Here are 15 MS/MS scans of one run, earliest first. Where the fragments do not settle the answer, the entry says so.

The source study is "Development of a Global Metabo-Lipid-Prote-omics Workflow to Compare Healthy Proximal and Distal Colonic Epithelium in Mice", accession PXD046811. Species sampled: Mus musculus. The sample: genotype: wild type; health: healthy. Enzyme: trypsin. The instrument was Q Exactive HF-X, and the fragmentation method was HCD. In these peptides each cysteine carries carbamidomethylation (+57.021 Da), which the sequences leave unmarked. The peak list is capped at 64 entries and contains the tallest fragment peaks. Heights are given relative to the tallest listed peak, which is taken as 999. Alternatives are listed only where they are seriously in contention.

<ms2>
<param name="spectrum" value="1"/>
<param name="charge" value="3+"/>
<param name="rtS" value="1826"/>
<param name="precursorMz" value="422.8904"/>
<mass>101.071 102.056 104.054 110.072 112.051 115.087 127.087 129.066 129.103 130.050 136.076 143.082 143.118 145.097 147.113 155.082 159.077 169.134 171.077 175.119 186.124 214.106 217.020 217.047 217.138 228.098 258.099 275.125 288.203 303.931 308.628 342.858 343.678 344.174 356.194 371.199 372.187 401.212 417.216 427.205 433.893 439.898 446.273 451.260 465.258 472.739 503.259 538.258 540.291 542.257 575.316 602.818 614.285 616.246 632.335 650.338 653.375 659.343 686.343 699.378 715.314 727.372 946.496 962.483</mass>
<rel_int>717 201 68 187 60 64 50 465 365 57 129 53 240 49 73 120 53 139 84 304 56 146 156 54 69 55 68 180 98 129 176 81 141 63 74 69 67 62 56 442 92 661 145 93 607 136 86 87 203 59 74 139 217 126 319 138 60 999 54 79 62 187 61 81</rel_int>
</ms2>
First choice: EREAQLIHDR - fairly high
Calculated mass: 1265.6476 Da
Protein: Solute carrier family 12 member 7 (Slc12a7, Q9WVL3)
Measured neutral mass: 1265.649 Da
What each peak is: imm(Q) 101.071; a1+ 102.056; imm(H) 110.072; y1+ 175.119; y3++ 214.106; prec-NH3+++ 417.216; y3+ 427.205; b9-NH3++ 538.258; y4+ 540.291; b5+ 614.285; y5+ 653.375; a6+ 699.378; b6+ 727.372

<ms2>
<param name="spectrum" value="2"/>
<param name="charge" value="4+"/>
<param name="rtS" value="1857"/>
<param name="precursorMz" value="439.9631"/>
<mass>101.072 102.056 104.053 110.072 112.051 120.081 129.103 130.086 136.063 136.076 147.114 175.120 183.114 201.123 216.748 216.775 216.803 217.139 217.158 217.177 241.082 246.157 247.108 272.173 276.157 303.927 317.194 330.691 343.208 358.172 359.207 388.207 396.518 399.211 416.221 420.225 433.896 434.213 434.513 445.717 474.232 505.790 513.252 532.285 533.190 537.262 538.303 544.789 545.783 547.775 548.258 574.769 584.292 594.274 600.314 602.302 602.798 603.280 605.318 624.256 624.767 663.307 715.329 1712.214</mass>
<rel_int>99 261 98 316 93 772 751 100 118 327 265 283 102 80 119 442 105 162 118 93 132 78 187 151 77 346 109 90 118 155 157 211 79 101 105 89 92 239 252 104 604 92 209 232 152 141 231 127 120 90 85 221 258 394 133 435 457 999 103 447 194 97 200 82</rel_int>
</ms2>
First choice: KQYDQFGDDKSQAAR - high
Calculated mass: 1755.8176 Da
Protein: DnaJ homolog subfamily B member 12 (Dnajb12, Q9QYI4)
Measured neutral mass: 1755.823 Da
What each peak is: imm(Q) 101.072; imm(F) 120.081; imm(Y) 136.076; y1+ 175.120; y2+ 246.157; y3+ 317.194; y6++ 330.691; internal-SQAA 358.172; y7++ 388.207; b3+ 420.225; y8++ 445.717; y9++ 474.232; y5+ 532.285; y11-H2O++ 602.798; y11-NH3++ 603.280; b5+ 663.307

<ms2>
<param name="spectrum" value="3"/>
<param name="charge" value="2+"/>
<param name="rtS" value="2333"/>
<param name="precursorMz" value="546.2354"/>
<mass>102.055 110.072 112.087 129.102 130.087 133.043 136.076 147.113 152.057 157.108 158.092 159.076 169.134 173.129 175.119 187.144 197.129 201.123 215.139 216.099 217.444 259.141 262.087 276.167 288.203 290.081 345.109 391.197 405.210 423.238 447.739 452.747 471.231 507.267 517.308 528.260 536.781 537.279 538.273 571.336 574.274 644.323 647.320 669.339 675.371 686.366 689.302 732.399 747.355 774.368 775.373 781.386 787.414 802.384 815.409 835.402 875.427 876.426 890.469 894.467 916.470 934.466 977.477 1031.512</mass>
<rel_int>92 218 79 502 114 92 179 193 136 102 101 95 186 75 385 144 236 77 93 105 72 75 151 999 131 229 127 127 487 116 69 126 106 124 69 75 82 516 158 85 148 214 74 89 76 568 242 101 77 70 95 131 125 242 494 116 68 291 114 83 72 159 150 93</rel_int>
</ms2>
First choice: CELDAACPR - fairly high
Calculated mass: 1090.4536 Da
Protein: Fibrillin-2 (Fbn2, Q61555)
Measured neutral mass: 1090.456 Da
What each peak is: imm(E) 102.055; imm(R-NH3) 112.087; a1+ 133.043; y1-H2O+ 157.108; y1-NH3+ 158.092; y1+ 175.119; a2+ 262.087; b2+ 290.081; y5+ 574.274; y6+ 689.302; y7+ 802.384
Likely also present: RVAMIDETR (2+), giving y2+ 276.167; y3+ 405.210; b5+ 571.336; b6+ 686.366; b7+ 815.409; y8+ 934.466

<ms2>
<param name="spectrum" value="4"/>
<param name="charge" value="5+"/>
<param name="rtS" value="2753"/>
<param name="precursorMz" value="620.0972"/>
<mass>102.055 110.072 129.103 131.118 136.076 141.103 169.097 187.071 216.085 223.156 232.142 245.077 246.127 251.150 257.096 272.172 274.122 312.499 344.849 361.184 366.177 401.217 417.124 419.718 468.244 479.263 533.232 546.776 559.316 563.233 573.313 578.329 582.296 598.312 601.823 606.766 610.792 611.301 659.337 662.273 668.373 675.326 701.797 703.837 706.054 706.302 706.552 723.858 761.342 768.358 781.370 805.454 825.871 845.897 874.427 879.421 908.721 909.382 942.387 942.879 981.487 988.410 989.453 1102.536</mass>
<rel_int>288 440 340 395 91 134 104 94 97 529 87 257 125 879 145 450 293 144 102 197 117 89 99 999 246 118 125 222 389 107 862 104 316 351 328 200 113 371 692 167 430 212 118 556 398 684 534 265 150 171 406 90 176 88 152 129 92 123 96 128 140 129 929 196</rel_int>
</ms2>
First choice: ERRPGGAGGPPIGDEDEGGEASAEHPAVEPR - high
Calculated mass: 3095.4293 Da
Protein: Protein phosphatase 1 regulatory subunit 12C (Ppp1r12c, Q3UMT1)
Measured neutral mass: 3095.450 Da
What each peak is: a1+ 102.055; imm(H) 110.072; internal-PA-CO 141.103; internal-PA 169.097; internal-EG 187.071; internal-DE 245.077; y2+ 272.172; b10+++ 312.499; b11+++ 344.849; y3+ 401.217; internal-GDED 417.124; b9++ 419.718; b10++ 468.244; y10++ 546.776; b12++ 573.313; y11++ 582.296; b13++ 601.823; b14++ 659.337; y6+ 668.373; y13++ 675.326; y14++ 703.837; b15++ 723.858; y15++ 768.358; b16++ 781.370; y16++ 825.871; b17++ 845.897

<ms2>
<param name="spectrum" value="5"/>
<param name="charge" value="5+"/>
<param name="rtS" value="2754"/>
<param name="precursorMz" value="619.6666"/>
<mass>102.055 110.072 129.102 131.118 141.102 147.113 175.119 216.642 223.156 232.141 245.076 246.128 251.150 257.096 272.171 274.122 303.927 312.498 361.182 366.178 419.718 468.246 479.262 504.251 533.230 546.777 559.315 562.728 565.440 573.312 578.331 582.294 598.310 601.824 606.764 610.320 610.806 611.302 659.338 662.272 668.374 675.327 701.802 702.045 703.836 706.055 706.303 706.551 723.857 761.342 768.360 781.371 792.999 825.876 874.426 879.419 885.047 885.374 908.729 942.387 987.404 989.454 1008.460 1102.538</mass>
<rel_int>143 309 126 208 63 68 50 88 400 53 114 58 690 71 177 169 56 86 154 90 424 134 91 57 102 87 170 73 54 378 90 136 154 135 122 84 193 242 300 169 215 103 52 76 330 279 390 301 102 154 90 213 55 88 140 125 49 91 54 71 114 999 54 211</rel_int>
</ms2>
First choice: LCPANYYSNKGETSCHPCDADKYSEK - low
Measured neutral mass: 3093.297 Da
What each peak is: imm(E) 102.055; imm(H) 110.072; y1-H2O+ 129.102; y1+ 147.113; a2+ 246.128; b2+ 274.122; y10++ 606.764; y22+++ 885.047; y22+++ iso1 885.374; y23+++ 908.729; y16++ 942.387

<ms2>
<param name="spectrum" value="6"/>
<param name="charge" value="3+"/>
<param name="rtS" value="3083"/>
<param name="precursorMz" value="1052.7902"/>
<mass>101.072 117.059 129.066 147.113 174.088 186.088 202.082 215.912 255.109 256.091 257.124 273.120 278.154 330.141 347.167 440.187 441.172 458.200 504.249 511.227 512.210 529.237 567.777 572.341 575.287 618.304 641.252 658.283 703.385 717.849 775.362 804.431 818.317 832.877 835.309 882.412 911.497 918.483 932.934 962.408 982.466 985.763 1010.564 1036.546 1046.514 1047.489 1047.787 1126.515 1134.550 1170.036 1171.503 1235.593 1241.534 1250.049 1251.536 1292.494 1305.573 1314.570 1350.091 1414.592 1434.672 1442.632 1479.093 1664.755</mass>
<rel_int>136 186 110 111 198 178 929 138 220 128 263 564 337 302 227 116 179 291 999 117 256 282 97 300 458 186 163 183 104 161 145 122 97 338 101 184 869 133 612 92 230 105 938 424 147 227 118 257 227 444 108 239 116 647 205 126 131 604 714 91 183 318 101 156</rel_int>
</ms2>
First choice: NSAGQAECSCQVTVDDAQTSENTKAPEMK - high
Calculated mass: 3155.3442 Da
Protein: Myosin light chain kinase, smooth muscle (Mylk, Q6PDN3)
Measured neutral mass: 3155.349 Da
What each peak is: imm(Q) 101.072; internal-AG 129.066; y1+ 147.113; a2+ 174.088; internal-GQ 186.088; b2+ 202.082; b3-H2O+ 255.109; b3-NH3+ 256.091; internal-AGQ 257.124; b3+ 273.120; y2+ 278.154; b4+ 330.141; b5-H2O+ 440.187; b5-NH3+ 441.172; b5+ 458.200; y4+ 504.249; b6-H2O+ 511.227; b6-NH3+ 512.210; b6+ 529.237; y10++ 567.777; y5+ 575.287; y11++ 618.304; b7-NH3+ 641.252; b7+ 658.283; y6+ 703.385; y13++ 717.849; y14++ 775.362; y7+ 804.431; b8+ 818.317; y15++ 832.877; y16++ 882.412; y8+ 918.483; y17++ 932.934; y18++ 982.466; y27+++ 985.763; y20++ 1126.515; y10+ 1134.550; y21++ 1170.036; y11+ 1235.593; y22-NH3++ 1241.534; y22++ 1250.049; b12+ 1292.494; y23-H2O++ 1305.573; y23++ 1314.570; y24++ 1350.091; y26++ 1442.632; y15+ 1664.755

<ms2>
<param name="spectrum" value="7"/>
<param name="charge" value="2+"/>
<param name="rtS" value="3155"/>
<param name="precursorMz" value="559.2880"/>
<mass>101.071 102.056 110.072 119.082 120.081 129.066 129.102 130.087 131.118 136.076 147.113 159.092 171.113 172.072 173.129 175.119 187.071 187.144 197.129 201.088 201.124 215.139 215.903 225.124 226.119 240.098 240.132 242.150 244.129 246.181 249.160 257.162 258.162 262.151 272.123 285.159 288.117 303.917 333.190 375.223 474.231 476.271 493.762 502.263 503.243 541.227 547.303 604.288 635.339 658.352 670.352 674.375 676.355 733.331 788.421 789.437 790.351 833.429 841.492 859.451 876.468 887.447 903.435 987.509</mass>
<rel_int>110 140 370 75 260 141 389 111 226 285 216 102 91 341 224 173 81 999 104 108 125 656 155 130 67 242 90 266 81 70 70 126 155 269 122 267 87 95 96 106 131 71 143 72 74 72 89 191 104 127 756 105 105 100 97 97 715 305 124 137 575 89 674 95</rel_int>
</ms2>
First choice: TLLGETCAPR - high
Calculated mass: 1116.5597 Da
Protein: Transient receptor potential cation channel subfamily M member 4 (Trpm4, Q7TN37)
Measured neutral mass: 1116.561 Da
What each peak is: imm(E) 102.056; y1+ 175.119; a2+ 187.144; b2-H2O+ 197.129; b2+ 215.139; internal-GET 288.117; y4+ 503.243; y5+ 604.288; y6+ 733.331; y7+ 790.351; y8+ 903.435
Likely also present: IQSLEATVEK (2+), giving y1+ 147.113; b2+ 242.150; y3+ 375.223; y4+ 476.271; y6+ 676.355; y7+ 789.437; y8+ 876.468

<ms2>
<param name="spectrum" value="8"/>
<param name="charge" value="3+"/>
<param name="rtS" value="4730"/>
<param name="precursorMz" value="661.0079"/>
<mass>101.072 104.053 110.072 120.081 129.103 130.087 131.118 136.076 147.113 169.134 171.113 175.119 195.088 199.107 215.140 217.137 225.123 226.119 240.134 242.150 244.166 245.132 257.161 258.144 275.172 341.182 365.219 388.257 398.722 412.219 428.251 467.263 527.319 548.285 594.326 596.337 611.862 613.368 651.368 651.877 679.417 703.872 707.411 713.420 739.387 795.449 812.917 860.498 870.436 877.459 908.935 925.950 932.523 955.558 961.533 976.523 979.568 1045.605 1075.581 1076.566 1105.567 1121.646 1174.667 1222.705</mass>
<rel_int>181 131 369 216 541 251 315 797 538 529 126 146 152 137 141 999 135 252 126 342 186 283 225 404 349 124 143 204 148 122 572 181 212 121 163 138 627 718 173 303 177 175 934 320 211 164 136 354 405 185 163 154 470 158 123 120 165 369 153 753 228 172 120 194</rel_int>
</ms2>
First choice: LQDFASTIEVMEEGKKR - fairly high
Calculated mass: 1979.9986 Da
Protein: Myosin-11 (Myh11, O08638)
Measured neutral mass: 1980.002 Da
What each peak is: imm(Q) 101.072; imm(M) 104.053; imm(F) 120.081; y1+ 175.119; b2-NH3+ 225.123; b2+ 242.150; y12++ 703.872; y13++ 739.387; y14++ 812.917; y15++ 870.436; y7+ 877.459; y16-NH3++ 925.950; y8+ 976.523; y9+ 1105.567
Likely also present: IMNTFSVVPSPK (2+), giving y1+ 147.113; y2+ 244.166; b2+ 245.132; y4+ 428.251; y5+ 527.319; y7+ 713.420; y9+ 961.533; y10+ 1075.581

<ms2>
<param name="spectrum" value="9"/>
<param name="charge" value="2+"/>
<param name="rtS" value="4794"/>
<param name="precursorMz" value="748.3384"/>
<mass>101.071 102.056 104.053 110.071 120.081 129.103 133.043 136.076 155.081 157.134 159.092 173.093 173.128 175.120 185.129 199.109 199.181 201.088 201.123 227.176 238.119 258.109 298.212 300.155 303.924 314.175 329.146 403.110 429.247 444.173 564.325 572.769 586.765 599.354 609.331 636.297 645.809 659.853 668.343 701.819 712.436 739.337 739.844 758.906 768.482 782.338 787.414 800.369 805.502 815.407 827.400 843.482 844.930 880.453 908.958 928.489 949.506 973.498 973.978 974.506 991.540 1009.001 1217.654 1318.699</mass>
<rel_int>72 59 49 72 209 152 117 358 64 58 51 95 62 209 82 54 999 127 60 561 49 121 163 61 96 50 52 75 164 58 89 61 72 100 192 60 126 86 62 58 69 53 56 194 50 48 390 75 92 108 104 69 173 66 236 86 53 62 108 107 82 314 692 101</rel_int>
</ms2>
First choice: EMCFLFSDRYK - fairly high
Calculated mass: 1494.6636 Da
Protein: Adenylosuccinate lyase (Adsl, P54822)
Measured neutral mass: 1494.662 Da
What each peak is: a1+ 102.056; imm(M) 104.053; imm(F) 120.081; y1-H2O+ 129.103; imm(C(cam)) 133.043; imm(Y) 136.076; b3-H2O+ 403.110; y5+ 668.343; prec-H2O++ 739.337; prec-H2O++ iso1 739.844; y6+ 815.407; y7+ 928.489

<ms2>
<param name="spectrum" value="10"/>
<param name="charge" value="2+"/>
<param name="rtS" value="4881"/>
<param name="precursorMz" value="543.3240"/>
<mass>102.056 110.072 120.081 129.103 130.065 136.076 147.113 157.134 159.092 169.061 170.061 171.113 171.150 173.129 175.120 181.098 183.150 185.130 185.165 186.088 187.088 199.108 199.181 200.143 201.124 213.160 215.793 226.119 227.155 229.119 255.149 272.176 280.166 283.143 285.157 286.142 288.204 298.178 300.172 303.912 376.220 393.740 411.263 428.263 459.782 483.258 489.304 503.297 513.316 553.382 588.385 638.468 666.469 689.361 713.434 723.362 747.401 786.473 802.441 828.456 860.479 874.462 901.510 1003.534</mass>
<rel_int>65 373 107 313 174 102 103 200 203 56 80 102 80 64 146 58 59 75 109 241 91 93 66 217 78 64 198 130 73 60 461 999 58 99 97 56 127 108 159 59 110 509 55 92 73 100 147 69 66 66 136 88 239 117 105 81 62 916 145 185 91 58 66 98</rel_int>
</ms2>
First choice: WLPTVIAASK - fairly high
Calculated mass: 1084.6281 Da
Protein: Ubiquitin-like modifier-activating enzyme ATG7 (Atg7, Q9D906)
Measured neutral mass: 1084.633 Da
What each peak is: y1-H2O+ 129.103; y1+ 147.113; imm(W) 159.092; a2+ 272.176; internal-PTV-H2O 280.166; internal-PTV 298.178; b2+ 300.172; y4+ 376.220; y8++ 393.740; internal-LPTV 411.263; y5+ 489.304; y8+ 786.473

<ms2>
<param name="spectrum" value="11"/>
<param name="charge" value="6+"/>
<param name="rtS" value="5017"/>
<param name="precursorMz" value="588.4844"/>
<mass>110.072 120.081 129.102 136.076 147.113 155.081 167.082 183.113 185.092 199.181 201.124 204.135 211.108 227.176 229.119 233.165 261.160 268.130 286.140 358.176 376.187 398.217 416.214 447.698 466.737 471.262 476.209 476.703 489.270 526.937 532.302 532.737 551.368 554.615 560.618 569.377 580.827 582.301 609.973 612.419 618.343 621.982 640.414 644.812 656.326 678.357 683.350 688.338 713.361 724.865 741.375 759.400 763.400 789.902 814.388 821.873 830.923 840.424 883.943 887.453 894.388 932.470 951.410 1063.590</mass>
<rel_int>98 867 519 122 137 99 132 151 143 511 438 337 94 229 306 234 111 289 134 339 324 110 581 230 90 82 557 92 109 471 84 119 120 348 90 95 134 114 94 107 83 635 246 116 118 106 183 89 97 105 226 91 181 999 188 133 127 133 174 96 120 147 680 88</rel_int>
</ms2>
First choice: IFHVTDNAVIKPGTPLYAAHFRPGQYVDVTAK - low; else EVFLEQRLAVHLASSSARLSEQDSPPPSHPLK - very low
Measured neutral mass: 3524.863 Da
What each peak is (best match): imm(H) 110.072; imm(F) 120.081; y1-H2O+ 129.102; imm(Y) 136.076; y1+ 147.113; y2-NH3+ 201.124; a2+ 233.165; b2+ 261.160; b3+ 398.217; y18+++ 678.357; b6+ 713.361; y13++ 759.400; y21+++ 763.400

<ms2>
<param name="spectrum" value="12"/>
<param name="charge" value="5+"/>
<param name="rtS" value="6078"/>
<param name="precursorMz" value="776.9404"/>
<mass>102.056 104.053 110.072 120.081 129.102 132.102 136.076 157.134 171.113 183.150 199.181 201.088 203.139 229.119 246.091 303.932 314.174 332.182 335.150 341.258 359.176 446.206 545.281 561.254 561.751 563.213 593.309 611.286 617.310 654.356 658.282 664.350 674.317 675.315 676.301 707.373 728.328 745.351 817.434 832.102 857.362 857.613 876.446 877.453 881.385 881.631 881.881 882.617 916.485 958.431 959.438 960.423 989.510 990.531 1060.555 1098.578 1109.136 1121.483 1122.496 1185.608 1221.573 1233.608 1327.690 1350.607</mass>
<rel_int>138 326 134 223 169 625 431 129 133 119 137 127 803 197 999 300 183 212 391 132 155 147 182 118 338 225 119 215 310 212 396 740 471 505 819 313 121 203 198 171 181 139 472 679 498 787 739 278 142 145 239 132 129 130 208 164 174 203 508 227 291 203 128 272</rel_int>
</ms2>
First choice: MNLPTGPDTLCFDKDEFMKEDFDVDHFVSDCR - low
Measured neutral mass: 3879.666 Da
What each peak is: imm(E) 102.056; imm(M) 104.053; imm(H) 110.072; imm(F) 120.081; b2+ 246.091; y2+ 335.150; b3+ 359.176

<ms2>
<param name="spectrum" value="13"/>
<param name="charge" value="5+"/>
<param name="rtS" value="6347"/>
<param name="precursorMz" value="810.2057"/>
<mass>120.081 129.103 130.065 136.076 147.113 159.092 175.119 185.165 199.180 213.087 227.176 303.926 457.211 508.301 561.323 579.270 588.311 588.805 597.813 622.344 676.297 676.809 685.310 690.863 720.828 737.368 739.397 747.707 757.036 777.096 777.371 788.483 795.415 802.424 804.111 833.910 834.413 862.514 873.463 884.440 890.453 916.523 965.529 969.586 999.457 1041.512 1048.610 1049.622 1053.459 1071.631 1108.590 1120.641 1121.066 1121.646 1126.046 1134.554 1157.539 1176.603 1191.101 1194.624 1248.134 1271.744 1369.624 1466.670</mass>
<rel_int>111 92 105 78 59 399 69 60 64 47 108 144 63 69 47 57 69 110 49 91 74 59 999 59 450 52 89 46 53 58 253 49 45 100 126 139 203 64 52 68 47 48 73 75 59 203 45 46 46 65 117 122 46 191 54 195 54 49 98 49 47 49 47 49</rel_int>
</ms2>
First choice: ESHLLNDEDLTQAKPIYGGWLLLAPDGTDFDNPVHR - fairly high
Calculated mass: 4045.9810 Da
Protein: Myosin phosphatase Rho-interacting protein (Mprip, P97434)
Measured neutral mass: 4045.992 Da
What each peak is: imm(F) 120.081; imm(Y) 136.076; imm(W) 159.092; y1+ 175.119; internal-LL-CO 199.180; internal-PD 213.087; internal-LL 227.176; y12+++ 457.211; y4+ 508.301; y10++ 579.270; y5+ 622.344; y12-H2O++ 676.297; y12-NH3++ 676.809; y12++ 685.310; y13++ 720.828; y6+ 737.368; y14++ 777.371; y15++ 833.910; y15++ iso1 834.413; y7+ 884.440; y16++ 890.453; y8+ 999.457; b19++ 1041.512; b9+ 1053.459; b20-NH3++ 1126.046; b20++ 1134.554; y10+ 1157.539; b21++ 1191.101; y12+ 1369.624; b13+ 1466.670

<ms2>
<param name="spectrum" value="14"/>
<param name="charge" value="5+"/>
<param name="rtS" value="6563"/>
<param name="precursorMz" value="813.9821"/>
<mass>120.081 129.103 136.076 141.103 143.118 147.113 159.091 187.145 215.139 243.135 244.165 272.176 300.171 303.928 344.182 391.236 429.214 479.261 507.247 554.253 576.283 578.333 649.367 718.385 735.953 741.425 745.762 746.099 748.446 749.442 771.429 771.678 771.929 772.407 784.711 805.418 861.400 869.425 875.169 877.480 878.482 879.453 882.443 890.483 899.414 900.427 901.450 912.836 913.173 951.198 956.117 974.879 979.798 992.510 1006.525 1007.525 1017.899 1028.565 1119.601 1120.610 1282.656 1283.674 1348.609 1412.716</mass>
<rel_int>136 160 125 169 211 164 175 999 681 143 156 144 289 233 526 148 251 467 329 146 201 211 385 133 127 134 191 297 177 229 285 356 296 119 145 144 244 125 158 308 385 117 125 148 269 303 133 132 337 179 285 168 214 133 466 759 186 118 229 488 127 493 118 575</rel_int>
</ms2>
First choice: LWEFPVNNEAGLDDDGSEFHEHIFLDKYLEDFPK - fairly high
Calculated mass: 4064.8745 Da
Protein: Small ribosomal subunit protein mS31 (Mrps31, Q61733)
Measured neutral mass: 4064.874 Da
What each peak is: imm(F) 120.081; y1-H2O+ 129.103; imm(Y) 136.076; y1+ 147.113; imm(W) 159.091; y2+ 244.165; a2+ 272.176; b2+ 300.171; y3+ 391.236; b3+ 429.214; b4+ 576.283; b6+ 772.407; b7-NH3+ 869.425; y22+++ 899.414; y24+++ 956.117; y25+++ 979.798; y22++ 1348.609

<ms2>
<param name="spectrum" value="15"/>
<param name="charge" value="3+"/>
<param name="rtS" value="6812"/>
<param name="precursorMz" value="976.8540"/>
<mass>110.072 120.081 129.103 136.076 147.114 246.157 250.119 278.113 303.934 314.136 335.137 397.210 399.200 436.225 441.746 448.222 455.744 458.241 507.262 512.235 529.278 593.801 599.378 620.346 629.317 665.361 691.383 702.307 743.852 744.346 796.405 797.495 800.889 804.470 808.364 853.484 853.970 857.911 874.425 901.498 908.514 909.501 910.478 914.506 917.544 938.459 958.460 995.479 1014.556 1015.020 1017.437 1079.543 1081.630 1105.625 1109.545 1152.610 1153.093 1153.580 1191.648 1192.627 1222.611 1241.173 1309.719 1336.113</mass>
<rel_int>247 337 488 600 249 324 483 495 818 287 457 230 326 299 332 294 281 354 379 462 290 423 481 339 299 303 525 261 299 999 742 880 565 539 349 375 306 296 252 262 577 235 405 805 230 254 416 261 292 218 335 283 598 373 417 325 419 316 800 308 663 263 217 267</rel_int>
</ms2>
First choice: NYGLVPEEDITFIKEQIMGPPITPVK - fairly high
Calculated mass: 2927.5354 Da
Protein: Deoxynucleoside triphosphate triphosphohydrolase SAMHD1 (Samhd1, Q60710)
Measured neutral mass: 2927.540 Da
What each peak is: imm(F) 120.081; y1-H2O+ 129.103; imm(Y) 136.076; y1+ 147.114; a2+ 250.119; b2+ 278.113; b3+ 335.137; b4+ 448.222; b5-H2O+ 529.278; y21++ 1191.648; y22++ 1241.173; y12+ 1309.719